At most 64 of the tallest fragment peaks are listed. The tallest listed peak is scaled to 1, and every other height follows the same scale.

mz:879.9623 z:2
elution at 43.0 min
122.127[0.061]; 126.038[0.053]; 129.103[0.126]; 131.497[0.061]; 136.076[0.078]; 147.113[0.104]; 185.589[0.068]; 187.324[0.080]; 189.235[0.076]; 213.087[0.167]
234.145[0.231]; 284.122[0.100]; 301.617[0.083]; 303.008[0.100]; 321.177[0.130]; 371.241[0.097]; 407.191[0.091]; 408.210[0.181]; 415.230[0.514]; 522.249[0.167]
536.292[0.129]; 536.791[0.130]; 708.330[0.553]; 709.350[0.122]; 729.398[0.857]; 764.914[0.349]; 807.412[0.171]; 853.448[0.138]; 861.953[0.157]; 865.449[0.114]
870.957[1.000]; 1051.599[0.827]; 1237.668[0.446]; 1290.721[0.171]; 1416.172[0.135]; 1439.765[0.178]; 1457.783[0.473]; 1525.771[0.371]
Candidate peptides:
1) ETAPAVQRVVWNSSSK (99%)
Modifications: none; Monoisotopic mass: 1757.9060 Da; Matched intensity: 72%; Bond coverage: 9 of 15; Precursor neutral mass: 1757.910 Da; Stretches of unproven order: E1-T2, P4-R8
Peak labels: 129.103 (y1-H2O), 147.113 (y1), 213.087 (b2-H2O), 234.145 (y2), 284.122 (b3-H2O), 321.177 (y3), 408.210 (y4), 522.249 (y5), 708.330 (y6), 729.398 (y13 2+), 764.914 (y14 2+), 853.448 (b8), 870.957 (precursor-H2O 2+), 1051.599 (b10), 1237.668 (b11), 1439.765 (y13-H2O), 1457.783 (y13), 1525.771 (b14)

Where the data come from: organism=Homo sapiens. The protein sample was treated with trypsin for digestion. The spectra were recorded with HCD fragmentation.